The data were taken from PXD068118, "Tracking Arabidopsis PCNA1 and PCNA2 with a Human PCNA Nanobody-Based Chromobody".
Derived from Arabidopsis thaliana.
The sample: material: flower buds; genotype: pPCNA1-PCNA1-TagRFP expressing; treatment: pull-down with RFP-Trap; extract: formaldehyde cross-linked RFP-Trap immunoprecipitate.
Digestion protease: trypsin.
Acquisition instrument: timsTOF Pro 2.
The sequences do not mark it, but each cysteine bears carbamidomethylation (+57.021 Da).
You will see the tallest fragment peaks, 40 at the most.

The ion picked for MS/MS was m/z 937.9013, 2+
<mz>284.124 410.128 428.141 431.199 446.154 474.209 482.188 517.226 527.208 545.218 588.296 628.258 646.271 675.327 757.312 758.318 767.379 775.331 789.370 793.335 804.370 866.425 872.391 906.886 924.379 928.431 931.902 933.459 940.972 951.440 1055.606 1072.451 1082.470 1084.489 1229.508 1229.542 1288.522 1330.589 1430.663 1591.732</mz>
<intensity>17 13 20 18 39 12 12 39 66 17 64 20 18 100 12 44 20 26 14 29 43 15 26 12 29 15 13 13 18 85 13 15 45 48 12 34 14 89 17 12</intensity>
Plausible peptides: {"DGGDTVTFMFESPTQDK": "confident"}
Modified residues: none
Molecular formula: C80H119N19O31S
Calculated monoisotopic mass: 1873.8040 Da
Intensity explained: 65%
Protein match: Proliferating cellular nuclear antigen 1 (PCNA, Q9M7Q7)
Position in protein: 94-110
Taxon: Arabidopsis thaliana
Measured neutral mass: 1873.788 Da
Cleavage: one end was not made by the enzyme
Stretches of unproven order: D1-T5, P13-K17
Marked peaks: 428.141 -> b5-H2O, 446.154 -> b5, 517.226 -> a6, 527.208 -> b6-H2O, 545.218 -> b6, 588.296 -> y5, 628.258 -> b7-H2O, 646.271 -> b7, 675.327 -> y6, 775.331 -> b8-H2O, 793.335 -> b8, 804.370 -> y7, 924.379 -> b9, 951.440 -> y8, 1082.470 -> y9, 1229.542 -> y10, 1330.589 -> y11